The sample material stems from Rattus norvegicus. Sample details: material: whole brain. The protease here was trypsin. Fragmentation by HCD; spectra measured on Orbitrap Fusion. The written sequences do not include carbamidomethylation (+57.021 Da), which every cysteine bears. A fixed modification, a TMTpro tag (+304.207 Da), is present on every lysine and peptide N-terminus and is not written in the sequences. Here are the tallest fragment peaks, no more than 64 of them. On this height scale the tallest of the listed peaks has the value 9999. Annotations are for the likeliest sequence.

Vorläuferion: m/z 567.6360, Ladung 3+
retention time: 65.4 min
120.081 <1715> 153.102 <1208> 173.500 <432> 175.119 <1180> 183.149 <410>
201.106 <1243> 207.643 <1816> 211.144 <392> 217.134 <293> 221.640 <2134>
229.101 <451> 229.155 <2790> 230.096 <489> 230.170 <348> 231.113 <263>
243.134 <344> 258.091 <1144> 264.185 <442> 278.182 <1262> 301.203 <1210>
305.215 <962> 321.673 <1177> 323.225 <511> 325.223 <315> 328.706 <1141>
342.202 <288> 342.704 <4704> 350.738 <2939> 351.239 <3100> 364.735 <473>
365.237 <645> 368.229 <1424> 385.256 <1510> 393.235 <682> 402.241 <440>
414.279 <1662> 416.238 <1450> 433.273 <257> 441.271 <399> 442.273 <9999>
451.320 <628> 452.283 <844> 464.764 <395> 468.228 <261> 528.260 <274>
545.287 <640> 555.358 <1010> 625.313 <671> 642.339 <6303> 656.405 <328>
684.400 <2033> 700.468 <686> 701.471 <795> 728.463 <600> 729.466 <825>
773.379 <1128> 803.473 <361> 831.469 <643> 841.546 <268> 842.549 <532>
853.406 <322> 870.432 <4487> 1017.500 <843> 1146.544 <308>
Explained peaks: 442.273 b1, 642.339 y5, 342.704 b3^2, 870.432 y7, 221.640 b1^2, 684.400 b3, 120.081 immonium F, 414.279 a1, 385.256 y3, 416.238 b4^2, 368.229 y3-NH3, 278.182 b2^2, 201.106 int(PM-CO), 175.119 y1, 321.673 y5^2, 258.091 int(PC), 773.379 y6, 555.358 b2, 305.215 whole tag, 1017.500 y8, 625.313 y5-NH3, 831.469 b4, 545.287 y4, 230.096 int(PC-CO), 229.101 int(PM), 183.149 int(PL-CO), 464.764 b5^2, 211.144 int(PL), 803.473 a4, 243.134 int(IE), 656.405 a3, 853.406 y7-NH3, 1146.544 y9, 528.260 y4-NH3, 468.228 int(PCPL)
Possible peptides: {"HIEFPMPCPLR": "near certain, 99%"}
Modifications: only the fixed ones
Molecular formula: C71[13C]7H122N18[15N]2O18S2
Precursor mass error: -0.1 ppm
Intensity explained: 68%
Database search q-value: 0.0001
Protein: Mitogen-activated protein kinase kinase kinase kinase 3 (Map4k3, Q924I2)
Observed mass: 1699.886 Da
Residues whose order the peaks leave open: P9-L10